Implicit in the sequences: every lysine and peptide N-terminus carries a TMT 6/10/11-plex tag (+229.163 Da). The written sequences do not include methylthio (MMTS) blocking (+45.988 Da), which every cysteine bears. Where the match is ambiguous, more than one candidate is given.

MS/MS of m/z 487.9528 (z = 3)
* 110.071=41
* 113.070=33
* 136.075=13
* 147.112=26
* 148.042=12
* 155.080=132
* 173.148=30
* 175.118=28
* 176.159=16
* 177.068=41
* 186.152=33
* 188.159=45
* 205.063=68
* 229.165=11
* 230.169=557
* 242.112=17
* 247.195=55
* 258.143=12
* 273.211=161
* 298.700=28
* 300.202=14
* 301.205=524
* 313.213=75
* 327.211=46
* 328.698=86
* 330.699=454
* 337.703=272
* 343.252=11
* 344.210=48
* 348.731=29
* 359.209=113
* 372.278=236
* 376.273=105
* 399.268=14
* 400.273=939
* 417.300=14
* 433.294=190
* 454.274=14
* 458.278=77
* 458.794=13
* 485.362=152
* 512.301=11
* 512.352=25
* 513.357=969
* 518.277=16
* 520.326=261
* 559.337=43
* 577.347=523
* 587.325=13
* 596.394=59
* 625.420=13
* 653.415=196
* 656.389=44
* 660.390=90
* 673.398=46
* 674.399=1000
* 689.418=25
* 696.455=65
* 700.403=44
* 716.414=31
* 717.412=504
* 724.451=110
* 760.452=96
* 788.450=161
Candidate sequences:
1. AVIM(ox)GAPGSGK (confidence 99%)
Cleavages seen: 10 of 10
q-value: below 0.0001
Observed mass: 1460.837 Da
Order not shown by the fragments: none
Fragment ions: {"y5": 674.399, "b3": 513.357, "b2": 400.273, "intact tag": 230.169, "b1": 301.205, "y4": 577.347, "b5": 717.412, "y5++": 337.703, "y3": 520.326, "a2": 372.278, "b5-CH4SO": 653.415, "y2": 433.294, "a1": 273.211, "b6": 788.450, "a3": 485.362, "int(PG)": 155.080, "b6-CH4SO": 724.451, "y1": 376.273, "a6": 760.452, "b4": 660.390, "y5-H2O++": 328.698, "int(M(ox)G)": 205.063, "b4-CH4SO": 596.394, "y5-H2O": 656.389, "y4-H2O": 559.337, "int(M(ox)G-CO)": 177.068, "a5": 689.418, "int(PGS)": 242.112}

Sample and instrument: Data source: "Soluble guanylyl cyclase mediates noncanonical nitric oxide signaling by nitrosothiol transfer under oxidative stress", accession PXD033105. Species in the dataset: Mus musculus and Rattus norvegicus. The proteins were cleaved with trypsin. The measurements were made on Q Exactive HF.